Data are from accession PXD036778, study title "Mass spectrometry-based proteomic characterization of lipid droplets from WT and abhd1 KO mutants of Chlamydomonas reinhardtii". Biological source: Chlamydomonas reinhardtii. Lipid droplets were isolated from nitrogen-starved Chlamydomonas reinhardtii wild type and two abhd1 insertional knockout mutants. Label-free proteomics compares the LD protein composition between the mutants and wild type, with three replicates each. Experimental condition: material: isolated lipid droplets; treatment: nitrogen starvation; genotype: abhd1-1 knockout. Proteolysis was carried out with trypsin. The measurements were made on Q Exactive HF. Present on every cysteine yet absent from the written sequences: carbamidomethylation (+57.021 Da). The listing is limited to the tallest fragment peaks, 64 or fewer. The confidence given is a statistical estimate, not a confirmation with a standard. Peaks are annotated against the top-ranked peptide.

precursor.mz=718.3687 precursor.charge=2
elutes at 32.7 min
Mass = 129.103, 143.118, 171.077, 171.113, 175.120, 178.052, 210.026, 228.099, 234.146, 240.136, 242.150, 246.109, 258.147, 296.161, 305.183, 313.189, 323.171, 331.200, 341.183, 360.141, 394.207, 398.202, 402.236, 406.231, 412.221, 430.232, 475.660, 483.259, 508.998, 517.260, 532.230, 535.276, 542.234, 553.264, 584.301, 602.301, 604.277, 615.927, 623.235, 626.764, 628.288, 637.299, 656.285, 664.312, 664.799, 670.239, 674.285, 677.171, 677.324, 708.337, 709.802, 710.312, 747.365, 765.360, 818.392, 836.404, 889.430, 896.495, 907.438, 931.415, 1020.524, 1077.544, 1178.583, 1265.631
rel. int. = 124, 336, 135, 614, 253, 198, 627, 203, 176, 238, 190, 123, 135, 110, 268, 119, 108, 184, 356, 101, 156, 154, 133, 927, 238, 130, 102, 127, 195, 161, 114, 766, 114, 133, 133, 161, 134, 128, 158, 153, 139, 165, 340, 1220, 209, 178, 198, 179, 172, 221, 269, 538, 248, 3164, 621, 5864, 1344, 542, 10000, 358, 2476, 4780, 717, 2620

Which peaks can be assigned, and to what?
* 129.103 = y1-18
* 143.118 = a2
* 171.113 = b2
* 228.099 = STG-18 internal
* 234.146 = y2
* 240.136 = b3-18
* 242.150 = GLA internal
* 246.109 = STG internal
* 258.147 = b3
* 305.183 = y3
* 313.189 = GLAA internal
* 341.183 = b4-18
* 360.141 = TEE internal
* 398.202 = b5-18
* 406.231 = y4
* 517.260 = y5-18
* 535.276 = y5
* 664.312 = y6
* 765.360 = y7
* 818.392 = y8-18
* 836.404 = y8
* 889.430 = y9-18
* 907.438 = y9
* 1020.524 = y10
* 1077.544 = y11
* 1178.583 = y12
* 1265.631 = y13

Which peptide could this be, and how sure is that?
  VASTGLAATEETASK: high, 99%

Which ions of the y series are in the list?
y2, y3, y4, y5, y6, y7, y8, y9, y10, y11, y12 and y13.

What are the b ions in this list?
b2 and b3.